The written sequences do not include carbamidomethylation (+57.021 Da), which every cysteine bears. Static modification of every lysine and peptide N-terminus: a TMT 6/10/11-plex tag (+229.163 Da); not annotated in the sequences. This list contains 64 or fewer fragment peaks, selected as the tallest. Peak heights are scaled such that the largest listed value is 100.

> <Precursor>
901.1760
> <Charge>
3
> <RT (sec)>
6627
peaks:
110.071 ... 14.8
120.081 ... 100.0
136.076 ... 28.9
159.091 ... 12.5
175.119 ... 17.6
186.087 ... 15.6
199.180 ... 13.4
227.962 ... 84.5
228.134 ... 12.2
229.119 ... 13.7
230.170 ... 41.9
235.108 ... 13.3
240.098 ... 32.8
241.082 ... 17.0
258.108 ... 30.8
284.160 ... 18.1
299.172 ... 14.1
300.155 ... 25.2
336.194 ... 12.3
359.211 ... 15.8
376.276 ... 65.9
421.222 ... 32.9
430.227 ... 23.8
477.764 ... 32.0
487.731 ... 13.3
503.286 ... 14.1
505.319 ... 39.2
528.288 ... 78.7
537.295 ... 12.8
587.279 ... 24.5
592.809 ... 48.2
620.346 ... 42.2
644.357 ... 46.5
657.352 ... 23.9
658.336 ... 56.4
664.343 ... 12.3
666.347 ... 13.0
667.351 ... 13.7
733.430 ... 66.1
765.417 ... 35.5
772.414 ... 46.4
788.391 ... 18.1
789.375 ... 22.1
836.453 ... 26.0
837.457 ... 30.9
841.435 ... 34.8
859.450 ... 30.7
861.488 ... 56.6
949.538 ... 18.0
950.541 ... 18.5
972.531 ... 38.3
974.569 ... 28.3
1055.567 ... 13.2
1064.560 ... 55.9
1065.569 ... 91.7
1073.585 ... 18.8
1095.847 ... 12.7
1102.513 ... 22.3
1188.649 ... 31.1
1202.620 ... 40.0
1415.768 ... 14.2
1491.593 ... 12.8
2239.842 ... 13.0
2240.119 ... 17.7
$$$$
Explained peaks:
- 376.276: y1 +K
- 505.319: y2 +E
- 620.346: y3 +D
- 733.430: y4 +L
- 861.488: y5 +Q
- 974.569: y6 +L
- 644.357: b5
- 772.414: b6 +Q
- 859.450: b7 +S
- 972.531: b8 +L
- 1073.585: b9 +T
- 1202.620: b10 +E
- 841.435: b7-18
- 1055.567: b9-18
- 300.155: internal EIG
- 430.227: internal QSLT
- 230.170: whole tag
Best candidate: AGNTAQSLTEIGELLLQLDEK (99%)
Mods: only the fixed ones
Source protein: Vacuolar protein sorting-associated protein 51 homolog (Vps51, Q8MSY4)
Organism: Drosophila melanogaster
Precursor neutral mass: 2700.506 Da
Residues whose order the peaks leave open: A1-A5, I11-L15

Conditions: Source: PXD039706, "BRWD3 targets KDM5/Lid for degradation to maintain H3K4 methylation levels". The sample is from Drosophila melanogaster. Recorded for this sample: material: embryos; time: 18-24 h after egg laying; extract: anti-HA immunoprecipitation; mixed conditions: BRWD3-HA IP and Oregon-R control IP, 3 replicates each. Protease: trypsin. MS instrument: Orbitrap Fusion | fragmentation: HCD.